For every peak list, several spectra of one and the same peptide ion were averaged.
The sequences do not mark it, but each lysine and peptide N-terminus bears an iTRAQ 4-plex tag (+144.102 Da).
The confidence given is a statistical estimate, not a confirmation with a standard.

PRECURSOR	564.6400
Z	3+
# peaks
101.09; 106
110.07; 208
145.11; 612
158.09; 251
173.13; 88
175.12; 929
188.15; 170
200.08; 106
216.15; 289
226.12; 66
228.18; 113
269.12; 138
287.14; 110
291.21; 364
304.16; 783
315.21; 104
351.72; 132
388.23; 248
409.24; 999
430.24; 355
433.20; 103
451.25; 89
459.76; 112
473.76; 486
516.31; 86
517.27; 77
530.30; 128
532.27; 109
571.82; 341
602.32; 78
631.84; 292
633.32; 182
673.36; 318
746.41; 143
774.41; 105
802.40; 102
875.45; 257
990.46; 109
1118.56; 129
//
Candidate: AVDKDELTVEER
Certainty: 99%
Modifications: only the fixed ones; Calculated monoisotopic mass: 1690.8981 Da; Matched intensity: 76%; Backbone bonds with an ion: 11 of 11; Residues whose order the peaks leave open: none
Assigned peaks: 175.12 [y1], 304.16 [y2], 433.20 [y3], 532.27 [y4], 633.32 [y5], 746.41 [y6], 875.45 [y7], 631.84 [y9++], 216.15 [b1], 315.21 [b2], 430.24 [b3], 351.72 [b4++], 409.24 [b5++], 473.76 [b6++], 530.30 [b7++], 158.09 [y1-NH3], 287.14 [y2-NH3], 571.82 [b8-H2O++], 188.15 [a1], 388.23 [internal DK], 517.27 [internal KDE], 602.32 [internal VDKD], 145.11 [whole tag]

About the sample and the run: Species sampled: Arabidopsis thaliana. Precursor fragmentation: HCD.